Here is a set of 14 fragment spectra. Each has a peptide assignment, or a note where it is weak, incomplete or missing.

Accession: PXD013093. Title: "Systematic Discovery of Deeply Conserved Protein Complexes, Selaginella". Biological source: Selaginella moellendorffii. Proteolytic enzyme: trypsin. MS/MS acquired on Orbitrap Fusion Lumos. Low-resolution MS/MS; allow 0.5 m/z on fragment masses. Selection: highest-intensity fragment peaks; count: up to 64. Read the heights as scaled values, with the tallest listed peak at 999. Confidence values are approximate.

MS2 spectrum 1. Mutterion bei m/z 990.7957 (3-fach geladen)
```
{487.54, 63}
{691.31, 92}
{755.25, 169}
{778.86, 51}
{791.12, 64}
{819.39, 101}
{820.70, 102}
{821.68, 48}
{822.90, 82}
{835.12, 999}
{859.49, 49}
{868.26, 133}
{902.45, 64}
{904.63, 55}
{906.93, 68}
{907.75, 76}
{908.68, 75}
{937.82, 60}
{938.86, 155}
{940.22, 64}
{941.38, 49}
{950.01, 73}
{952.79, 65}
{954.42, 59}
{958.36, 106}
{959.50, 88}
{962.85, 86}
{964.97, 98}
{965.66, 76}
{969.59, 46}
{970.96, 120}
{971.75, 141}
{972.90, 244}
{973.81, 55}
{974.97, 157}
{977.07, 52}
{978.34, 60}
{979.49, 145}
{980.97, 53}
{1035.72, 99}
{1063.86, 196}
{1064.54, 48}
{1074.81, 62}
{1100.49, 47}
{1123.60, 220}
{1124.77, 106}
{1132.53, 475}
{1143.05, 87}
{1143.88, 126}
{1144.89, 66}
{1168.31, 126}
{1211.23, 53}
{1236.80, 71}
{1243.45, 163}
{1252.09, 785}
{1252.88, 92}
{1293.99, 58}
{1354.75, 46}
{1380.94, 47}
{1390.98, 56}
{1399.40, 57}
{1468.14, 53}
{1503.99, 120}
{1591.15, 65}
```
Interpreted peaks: 487.54 = y4; 820.70 = y7 +GFE; 907.75 = y8 +S; 1123.60 = y10 +ES; 1236.80 = y11 +L; 1293.99 = y12 +G; 1380.94 = y13 +S; 791.12 = y15^2 +LS; 819.39 = y16^2 +G; 906.93 = y18^2 +SS; 970.96 = y19^2 +E; 1063.86 = y21^2 +GQ; 1132.53 = y22^2 +H; 755.25 = y22^3; 1252.09 = y25^2 +PAA; 835.12 = y25^3; 902.45 = b9; 1390.98 = b14; 1503.99 = b15 +L; 691.31 = y13^2 or b7-17; 821.68 = y7 13C; 1124.77 = y10 13C
Best hit: (-17.03)-QEEVPAAHGQESSGLSSGLESSGFESKPR (confident)
Modified residues: cyclisation to pyroglutamate on the N-terminus

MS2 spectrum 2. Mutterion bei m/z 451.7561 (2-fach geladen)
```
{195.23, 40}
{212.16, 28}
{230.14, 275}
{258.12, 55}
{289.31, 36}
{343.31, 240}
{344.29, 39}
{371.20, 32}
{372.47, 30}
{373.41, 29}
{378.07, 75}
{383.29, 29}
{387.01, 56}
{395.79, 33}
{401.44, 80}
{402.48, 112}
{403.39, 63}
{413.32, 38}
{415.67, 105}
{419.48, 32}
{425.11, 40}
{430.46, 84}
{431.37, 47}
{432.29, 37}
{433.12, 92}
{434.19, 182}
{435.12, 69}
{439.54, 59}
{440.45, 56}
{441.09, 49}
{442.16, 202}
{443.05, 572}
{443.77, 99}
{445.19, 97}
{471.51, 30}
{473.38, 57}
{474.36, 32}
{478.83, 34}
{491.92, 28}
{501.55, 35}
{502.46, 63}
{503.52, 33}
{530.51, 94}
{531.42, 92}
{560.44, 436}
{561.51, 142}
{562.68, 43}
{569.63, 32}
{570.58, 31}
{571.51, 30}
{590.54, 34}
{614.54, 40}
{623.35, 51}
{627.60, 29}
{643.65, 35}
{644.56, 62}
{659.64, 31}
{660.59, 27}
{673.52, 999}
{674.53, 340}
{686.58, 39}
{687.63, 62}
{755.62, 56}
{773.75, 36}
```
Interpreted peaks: 289.31 = y2 +NR; 402.48 = y3 +I; 560.44 = y5 +SA; 673.52 = y6 +L; 401.44 = y7^2 +Q; 230.14 = b2 +TQ; 343.31 = b3 +L; 430.46 = b4 +S; 614.54 = b6 +AI; 212.16 = b2-18; 413.32 = b4-17; 443.05 = parent-18^2; 561.51 = y5 13C; 674.53 = y6 13C
Best hit: TQLSAINR (confident)
Modified residues: none

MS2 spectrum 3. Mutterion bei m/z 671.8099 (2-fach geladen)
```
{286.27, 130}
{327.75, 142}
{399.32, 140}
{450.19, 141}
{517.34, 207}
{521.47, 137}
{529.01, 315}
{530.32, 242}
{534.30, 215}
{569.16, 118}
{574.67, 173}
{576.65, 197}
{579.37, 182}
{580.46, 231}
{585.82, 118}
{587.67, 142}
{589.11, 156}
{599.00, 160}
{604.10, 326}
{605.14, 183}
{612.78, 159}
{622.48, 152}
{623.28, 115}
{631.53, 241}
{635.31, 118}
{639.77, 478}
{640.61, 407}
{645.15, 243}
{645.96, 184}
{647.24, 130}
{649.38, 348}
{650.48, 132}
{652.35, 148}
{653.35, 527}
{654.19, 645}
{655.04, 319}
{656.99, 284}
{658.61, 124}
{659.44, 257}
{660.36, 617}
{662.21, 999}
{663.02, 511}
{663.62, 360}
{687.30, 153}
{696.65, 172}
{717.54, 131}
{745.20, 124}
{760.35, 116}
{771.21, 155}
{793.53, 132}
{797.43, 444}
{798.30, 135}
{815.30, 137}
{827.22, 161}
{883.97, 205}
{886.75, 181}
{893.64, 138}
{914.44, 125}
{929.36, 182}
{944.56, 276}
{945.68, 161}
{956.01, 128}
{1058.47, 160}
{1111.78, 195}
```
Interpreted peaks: 450.19 = y4; 521.47 = y5 +A; 797.43 = y7 +EM(+15.99); 944.56 = y8 +M(+15.99); 286.27 = b3 +LGD; 399.32 = b4 +I; 893.64 = b8; 1111.78 = b10 +FA; 798.30 = y7 13C; 945.68 = y8 13C
Best hit: LGDIM(+15.99)EM(+15.99)AFAGR (fairly confident)
Modified residues: oxidation on M5 and oxidation on M7

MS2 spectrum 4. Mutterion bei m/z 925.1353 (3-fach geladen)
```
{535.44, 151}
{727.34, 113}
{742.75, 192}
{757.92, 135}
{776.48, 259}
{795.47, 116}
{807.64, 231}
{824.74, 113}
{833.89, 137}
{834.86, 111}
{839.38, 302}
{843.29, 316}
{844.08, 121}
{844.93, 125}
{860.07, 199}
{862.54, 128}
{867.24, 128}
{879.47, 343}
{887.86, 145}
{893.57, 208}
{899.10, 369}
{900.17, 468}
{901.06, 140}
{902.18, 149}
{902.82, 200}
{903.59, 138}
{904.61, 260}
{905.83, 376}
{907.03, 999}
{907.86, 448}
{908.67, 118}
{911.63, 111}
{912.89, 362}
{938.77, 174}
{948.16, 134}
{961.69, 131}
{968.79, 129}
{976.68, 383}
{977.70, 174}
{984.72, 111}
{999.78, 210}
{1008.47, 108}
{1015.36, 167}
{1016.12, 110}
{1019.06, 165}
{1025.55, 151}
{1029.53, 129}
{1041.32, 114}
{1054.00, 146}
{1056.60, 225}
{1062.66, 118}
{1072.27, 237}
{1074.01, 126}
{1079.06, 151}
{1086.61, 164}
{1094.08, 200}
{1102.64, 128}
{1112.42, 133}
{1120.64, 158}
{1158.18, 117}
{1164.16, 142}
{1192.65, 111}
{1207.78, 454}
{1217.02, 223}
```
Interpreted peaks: 535.44 = y5; 776.48 = y7 +IQ; 905.83 = y8 +E; 976.68 = y9 +A; 1015.36 = y20^2; 1072.27 = y21^2 +N; 1217.02 = y24^2 +SDS; 807.64 = b16^2; 843.29 = b17^2 +A; 999.78 = b20^2 +LAE; 977.70 = y9 13C
Best hit: DLISDSNPM(+15.99)VVANAVAALAEIQEGTTK (fairly confident)
Modified residues: oxidation on M9

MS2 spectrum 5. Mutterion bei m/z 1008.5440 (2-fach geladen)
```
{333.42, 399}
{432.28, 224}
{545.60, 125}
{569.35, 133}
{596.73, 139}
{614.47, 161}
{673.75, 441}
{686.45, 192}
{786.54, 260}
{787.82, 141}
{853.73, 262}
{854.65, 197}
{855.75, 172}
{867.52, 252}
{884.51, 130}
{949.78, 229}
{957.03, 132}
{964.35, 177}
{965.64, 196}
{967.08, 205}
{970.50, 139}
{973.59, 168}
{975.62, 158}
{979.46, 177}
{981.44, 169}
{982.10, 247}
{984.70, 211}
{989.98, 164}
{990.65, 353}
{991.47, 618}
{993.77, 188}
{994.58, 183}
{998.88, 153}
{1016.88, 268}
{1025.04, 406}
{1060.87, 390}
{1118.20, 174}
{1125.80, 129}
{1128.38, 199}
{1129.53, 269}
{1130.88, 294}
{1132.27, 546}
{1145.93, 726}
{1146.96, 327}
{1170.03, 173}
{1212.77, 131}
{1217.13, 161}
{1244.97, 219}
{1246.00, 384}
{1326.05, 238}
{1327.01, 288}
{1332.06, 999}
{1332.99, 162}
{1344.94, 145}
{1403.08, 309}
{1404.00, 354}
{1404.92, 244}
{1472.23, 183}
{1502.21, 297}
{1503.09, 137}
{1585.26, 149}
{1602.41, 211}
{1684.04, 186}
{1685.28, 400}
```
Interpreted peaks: 333.42 = y3 +ASR; 545.60 = y5 +IV; 673.75 = y6 +Q; 786.54 = y7 +L; 1016.88 = y9 +ET; 1145.93 = y10 +E; 1244.97 = y11 +V; 1332.06 = y12 +S; 1403.08 = y13 +A; 1502.21 = y14 +V; 1585.26 = b16; 1684.04 = b17 +V; 998.88 = y9-18; 596.73 = b7-18; 853.73 = b10-18; 1212.77 = b13-18; 1326.05 = b14-18; 1146.96 = y10 13C; 1332.99 = y12 13C; 1503.09 = y14 13C
Best hit: AGMGVVVASVEETLQIVASR (confident)
Modified residues: none

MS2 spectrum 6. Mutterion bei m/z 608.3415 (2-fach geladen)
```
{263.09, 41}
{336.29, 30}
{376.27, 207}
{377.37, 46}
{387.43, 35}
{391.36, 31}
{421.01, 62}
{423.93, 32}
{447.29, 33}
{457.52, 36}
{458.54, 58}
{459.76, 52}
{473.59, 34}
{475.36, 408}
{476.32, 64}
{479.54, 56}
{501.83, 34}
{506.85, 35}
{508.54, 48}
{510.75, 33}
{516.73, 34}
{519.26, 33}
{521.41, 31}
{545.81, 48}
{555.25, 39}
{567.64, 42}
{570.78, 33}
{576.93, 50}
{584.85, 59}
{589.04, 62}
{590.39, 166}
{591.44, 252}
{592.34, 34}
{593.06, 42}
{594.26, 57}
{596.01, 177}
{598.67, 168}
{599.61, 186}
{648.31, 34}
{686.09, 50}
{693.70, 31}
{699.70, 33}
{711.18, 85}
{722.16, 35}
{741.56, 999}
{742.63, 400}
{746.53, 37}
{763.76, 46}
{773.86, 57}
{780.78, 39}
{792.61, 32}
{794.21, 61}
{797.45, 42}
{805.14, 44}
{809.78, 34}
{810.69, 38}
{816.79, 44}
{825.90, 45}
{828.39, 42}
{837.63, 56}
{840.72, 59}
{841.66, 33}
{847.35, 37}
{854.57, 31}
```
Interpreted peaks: 741.56 = y6; 263.09 = b2 +DF; 376.27 = b3 +L; 475.36 = b4 +V; 599.61 = parent-18^2; 377.37 = b3 13C; 476.32 = b4 13C; 742.63 = y6 13C
Best hit: DFLVPVELQR (leaning)

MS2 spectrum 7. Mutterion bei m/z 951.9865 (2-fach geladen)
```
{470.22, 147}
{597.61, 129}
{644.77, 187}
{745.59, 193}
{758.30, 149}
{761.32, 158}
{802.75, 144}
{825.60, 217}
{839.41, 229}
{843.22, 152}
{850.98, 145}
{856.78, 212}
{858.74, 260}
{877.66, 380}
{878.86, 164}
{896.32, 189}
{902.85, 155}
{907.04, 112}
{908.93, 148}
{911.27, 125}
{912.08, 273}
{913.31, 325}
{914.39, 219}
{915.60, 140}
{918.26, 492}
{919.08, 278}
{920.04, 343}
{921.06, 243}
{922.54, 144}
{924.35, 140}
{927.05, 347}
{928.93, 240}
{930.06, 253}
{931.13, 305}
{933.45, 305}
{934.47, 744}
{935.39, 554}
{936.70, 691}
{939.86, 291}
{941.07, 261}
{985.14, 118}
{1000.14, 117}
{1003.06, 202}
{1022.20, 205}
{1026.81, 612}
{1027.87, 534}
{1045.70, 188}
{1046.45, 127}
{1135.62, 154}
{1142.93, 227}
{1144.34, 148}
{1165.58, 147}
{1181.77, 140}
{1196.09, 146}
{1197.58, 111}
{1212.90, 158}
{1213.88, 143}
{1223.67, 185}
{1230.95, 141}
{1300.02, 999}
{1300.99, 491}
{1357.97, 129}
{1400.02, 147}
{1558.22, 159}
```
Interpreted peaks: 858.74 = y8; 1026.81 = y10 +PA; 1212.90 = y12 +AD; 1300.02 = y13 +S; 843.22 = y17^2; 877.66 = b9; 1045.70 = b11 +PA; 1357.97 = b14 +LAQ; 745.59 = y7 or b8-17; 1213.88 = y12 13C; 1300.99 = y13 13C
Best hit: M(+15.99)AQGTVSADPALAQNTALK (fairly confident)
Modified residues: oxidation on M1

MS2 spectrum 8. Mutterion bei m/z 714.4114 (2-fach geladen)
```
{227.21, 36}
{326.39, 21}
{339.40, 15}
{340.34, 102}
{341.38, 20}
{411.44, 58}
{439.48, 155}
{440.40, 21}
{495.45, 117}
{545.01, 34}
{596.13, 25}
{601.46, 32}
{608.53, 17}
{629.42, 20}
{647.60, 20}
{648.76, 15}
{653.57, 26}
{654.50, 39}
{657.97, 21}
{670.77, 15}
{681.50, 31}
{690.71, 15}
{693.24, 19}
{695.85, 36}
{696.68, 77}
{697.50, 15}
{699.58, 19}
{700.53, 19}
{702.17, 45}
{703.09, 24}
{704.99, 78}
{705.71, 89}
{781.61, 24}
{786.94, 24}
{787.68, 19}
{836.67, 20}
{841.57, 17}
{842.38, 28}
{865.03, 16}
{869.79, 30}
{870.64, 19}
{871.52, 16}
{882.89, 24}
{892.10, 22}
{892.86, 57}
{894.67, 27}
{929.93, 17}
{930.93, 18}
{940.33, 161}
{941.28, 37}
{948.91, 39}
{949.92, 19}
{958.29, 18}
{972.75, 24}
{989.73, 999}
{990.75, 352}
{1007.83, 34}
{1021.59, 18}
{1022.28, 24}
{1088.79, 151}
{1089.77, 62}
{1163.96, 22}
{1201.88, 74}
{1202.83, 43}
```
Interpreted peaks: 989.73 = y9; 495.45 = y9^2; 1088.79 = y10 +V; 545.01 = y10^2; 1201.88 = y11 +I; 601.46 = y11^2; 657.97 = y12^2 +L; 340.34 = b3 +LLI; 439.48 = b4 +V; 972.75 = y9-17; 411.44 = a4; 705.71 = parent-18^2; 440.40 = b4 13C; 990.75 = y9 13C; 1089.77 = y10 13C; 1202.83 = y11 13C
Best hit: LLIVPPELAYGDK (fairly confident)
Modified residues: none

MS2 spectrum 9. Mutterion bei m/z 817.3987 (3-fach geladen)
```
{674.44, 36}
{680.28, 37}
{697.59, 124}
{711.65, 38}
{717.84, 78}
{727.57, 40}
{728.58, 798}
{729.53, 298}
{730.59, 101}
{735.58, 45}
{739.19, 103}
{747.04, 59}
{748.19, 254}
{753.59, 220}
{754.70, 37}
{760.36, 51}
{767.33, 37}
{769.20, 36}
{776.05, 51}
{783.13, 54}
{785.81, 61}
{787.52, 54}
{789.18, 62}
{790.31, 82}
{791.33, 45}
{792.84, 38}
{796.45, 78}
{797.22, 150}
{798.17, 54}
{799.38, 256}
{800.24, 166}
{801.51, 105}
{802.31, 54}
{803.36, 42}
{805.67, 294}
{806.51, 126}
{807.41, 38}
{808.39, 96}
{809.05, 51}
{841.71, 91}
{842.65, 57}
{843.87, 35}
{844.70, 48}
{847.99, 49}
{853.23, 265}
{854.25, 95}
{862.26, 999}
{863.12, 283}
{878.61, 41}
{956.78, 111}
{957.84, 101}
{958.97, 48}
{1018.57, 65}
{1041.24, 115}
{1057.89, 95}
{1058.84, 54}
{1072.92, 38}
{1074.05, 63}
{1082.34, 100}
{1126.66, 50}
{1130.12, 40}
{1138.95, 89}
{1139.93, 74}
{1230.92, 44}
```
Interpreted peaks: 728.58 = y6; 841.71 = y7 +L; 956.78 = y8 +D; 1057.89 = y9 +T; 727.57 = b7; 697.59 = b13^2; 748.19 = b14^2 +T; 805.67 = b15^2 +D; 862.26 = b16^2 +L; 1082.34 = b20^2; 739.19 = b14-18^2; 853.23 = b16-18^2; 1138.95 = b21^2 or y21-18^2; 729.53 = y6 13C; 842.65 = y7 13C; 1058.84 = y9 13C
Best hit: RAETPGDSTSLDYTDLPNTQIR (fairly confident)
Modified residues: none

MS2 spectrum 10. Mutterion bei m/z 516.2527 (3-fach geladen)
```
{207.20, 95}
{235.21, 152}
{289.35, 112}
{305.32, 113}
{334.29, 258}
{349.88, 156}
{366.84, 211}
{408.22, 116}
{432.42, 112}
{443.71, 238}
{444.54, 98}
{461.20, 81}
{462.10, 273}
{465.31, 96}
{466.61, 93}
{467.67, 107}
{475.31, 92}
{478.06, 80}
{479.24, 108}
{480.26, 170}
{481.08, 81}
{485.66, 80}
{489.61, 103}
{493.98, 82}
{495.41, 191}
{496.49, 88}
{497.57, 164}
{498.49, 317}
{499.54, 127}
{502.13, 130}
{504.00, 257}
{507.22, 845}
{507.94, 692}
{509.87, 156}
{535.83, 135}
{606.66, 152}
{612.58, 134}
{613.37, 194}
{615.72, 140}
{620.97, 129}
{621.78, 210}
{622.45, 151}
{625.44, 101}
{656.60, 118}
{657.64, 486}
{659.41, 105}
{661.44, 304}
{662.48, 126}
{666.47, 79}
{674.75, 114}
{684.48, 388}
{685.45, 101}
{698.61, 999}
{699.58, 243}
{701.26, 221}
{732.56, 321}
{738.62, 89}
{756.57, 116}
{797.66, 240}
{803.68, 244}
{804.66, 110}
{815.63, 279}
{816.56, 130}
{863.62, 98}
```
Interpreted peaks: 305.32 = y3 +ASK; 661.44 = y6 +DQI; 732.56 = y7 +A; 366.84 = y7^2; 863.62 = y8 +M; 432.42 = y8^2; 613.37 = b6; 684.48 = b7 +A; 408.22 = b8^2 +M; 657.64 = b13^2; 666.47 = b7-18; 662.48 = y6 13C; 685.45 = b7 13C
Best hit: SPDEALAMADQIASK (fairly confident)
Modified residues: none

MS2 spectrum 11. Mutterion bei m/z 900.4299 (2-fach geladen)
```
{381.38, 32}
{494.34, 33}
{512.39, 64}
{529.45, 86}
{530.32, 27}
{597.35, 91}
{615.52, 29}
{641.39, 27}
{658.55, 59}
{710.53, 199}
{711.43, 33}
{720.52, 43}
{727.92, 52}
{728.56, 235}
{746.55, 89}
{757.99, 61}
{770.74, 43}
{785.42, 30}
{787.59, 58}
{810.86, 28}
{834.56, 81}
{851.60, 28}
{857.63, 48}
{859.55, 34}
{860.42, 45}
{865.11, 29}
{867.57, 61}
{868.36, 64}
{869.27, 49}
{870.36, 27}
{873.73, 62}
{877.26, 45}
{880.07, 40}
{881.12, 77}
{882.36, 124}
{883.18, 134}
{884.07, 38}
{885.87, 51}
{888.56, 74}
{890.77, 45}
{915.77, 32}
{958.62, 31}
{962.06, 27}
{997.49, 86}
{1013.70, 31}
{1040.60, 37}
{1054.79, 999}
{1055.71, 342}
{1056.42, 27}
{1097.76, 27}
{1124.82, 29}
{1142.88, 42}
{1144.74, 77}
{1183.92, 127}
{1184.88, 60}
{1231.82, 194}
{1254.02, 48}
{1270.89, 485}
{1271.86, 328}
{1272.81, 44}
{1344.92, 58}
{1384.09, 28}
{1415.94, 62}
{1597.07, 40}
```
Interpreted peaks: 529.45 = y5; 658.55 = y6 +E; 787.59 = y7 +E; 1054.79 = y10 +PGL; 1183.92 = y11 +E; 1270.89 = y12 +S; 1384.09 = y13 +I; 746.55 = b7; 1013.70 = b10 +PGL; 1142.88 = b11 +E; 1597.07 = b15; 728.56 = b7-18; 1124.82 = b11-18; 1055.71 = y10 13C; 1184.88 = y11 13C
Best hit: EDATISEPGLEEPVEGK (confident)
Modified residues: none

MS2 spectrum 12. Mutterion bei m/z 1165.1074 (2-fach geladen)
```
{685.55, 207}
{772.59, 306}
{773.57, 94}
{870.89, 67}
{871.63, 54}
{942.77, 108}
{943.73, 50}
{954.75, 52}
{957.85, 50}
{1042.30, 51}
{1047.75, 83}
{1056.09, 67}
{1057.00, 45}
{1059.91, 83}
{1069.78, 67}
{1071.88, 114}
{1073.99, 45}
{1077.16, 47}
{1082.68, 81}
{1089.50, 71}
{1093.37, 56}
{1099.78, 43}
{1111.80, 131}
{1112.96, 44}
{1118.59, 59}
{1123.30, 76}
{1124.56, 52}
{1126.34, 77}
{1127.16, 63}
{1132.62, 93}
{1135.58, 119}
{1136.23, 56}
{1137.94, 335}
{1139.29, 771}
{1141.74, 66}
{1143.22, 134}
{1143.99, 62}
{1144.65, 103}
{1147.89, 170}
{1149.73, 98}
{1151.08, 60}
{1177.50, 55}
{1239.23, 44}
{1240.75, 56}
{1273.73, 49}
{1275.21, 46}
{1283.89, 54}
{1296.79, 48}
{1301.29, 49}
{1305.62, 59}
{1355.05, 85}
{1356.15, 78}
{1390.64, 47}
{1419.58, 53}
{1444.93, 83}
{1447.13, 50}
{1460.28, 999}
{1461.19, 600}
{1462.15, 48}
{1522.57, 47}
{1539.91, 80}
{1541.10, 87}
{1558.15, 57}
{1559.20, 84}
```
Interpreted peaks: 685.55 = y6; 772.59 = y7 +S; 871.63 = y8 +V; 942.77 = y9 +A; 1071.88 = y10 +E; 1283.89 = y12 +IV; 1355.05 = y13 +A; 1558.15 = b15; 1141.74 = b11-18; 1541.10 = b15-17; 773.57 = y7 13C; 943.73 = y9 13C; 1356.15 = y13 13C
Best hit: VDLFENGTVAIVEAVSPELGNR (fairly confident)
Modified residues: none

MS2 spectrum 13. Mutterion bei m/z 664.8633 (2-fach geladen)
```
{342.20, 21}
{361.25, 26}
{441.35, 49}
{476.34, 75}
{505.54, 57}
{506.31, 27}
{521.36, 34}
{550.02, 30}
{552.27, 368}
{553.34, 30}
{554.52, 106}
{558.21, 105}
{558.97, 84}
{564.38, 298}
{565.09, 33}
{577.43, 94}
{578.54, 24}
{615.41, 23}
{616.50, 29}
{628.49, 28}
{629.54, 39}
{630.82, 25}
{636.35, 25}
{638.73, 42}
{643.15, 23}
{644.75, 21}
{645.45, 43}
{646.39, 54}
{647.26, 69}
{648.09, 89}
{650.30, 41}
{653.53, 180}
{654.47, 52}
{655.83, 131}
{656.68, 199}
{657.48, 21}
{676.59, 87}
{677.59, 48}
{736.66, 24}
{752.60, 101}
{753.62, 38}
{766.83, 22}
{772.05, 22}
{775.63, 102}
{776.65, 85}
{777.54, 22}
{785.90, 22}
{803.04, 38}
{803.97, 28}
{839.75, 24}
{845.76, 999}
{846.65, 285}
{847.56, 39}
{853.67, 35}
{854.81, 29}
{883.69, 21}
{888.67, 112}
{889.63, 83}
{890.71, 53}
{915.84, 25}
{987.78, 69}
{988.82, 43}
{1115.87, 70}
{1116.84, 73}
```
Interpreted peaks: 476.34 = y4; 577.43 = y5 +T; 676.59 = y6 +V; 775.63 = y7 +V; 888.67 = y8 +I; 987.78 = y9 +V; 1115.87 = y10 +Q; 441.35 = b4; 554.52 = b5 +I; 653.53 = b6 +V; 752.60 = b7 +V; 853.67 = b8 +T; 655.83 = parent-18^2; 578.54 = y5 13C; 654.47 = b6 13C; 677.59 = y6 13C; 753.62 = b7 13C; 988.82 = y9 13C
Best hit: NVQVIVVTDGER (confident)
Modified residues: none

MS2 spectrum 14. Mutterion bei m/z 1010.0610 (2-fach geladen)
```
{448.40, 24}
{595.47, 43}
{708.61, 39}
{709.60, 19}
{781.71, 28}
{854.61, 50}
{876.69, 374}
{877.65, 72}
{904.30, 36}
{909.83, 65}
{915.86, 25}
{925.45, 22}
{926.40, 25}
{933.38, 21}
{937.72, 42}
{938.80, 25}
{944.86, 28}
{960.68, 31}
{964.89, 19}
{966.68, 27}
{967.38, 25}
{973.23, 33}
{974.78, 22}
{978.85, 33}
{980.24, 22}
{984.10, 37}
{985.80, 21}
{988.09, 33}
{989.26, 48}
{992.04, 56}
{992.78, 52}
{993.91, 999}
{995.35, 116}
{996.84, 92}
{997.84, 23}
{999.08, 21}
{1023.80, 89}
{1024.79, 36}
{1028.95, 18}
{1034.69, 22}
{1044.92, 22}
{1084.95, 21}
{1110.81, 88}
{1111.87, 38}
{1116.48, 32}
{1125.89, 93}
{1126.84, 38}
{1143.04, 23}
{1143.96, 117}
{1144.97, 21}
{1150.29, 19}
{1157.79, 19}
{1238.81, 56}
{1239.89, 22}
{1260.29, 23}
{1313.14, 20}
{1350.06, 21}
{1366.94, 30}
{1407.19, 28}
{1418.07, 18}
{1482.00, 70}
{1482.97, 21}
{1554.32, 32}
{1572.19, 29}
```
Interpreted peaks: 448.40 = y4; 595.47 = y5 +F; 708.61 = y6 +L; 876.69 = y8 +PA; 1023.80 = y9 +F; 1110.81 = y10 +S; 1238.81 = y11 +Q; 1366.94 = y12 +Q; 1482.00 = y13 +D; 904.30 = y16^2 +VLL; 781.71 = b7; 909.83 = b8 +Q; 996.84 = b9 +S; 1143.96 = b10 +F; 1572.19 = b14; 978.85 = b9-18; 1125.89 = b10-18; 709.60 = y6 13C; 877.65 = y8 13C; 997.84 = b9 13C; 1024.79 = y9 13C; 1111.87 = y10 13C; 1144.97 = b10 13C; 1239.89 = y11 13C; 1482.97 = y13 13C
Best hit: VIVLLDQQSFPALFDVSK (confident)
Modified residues: none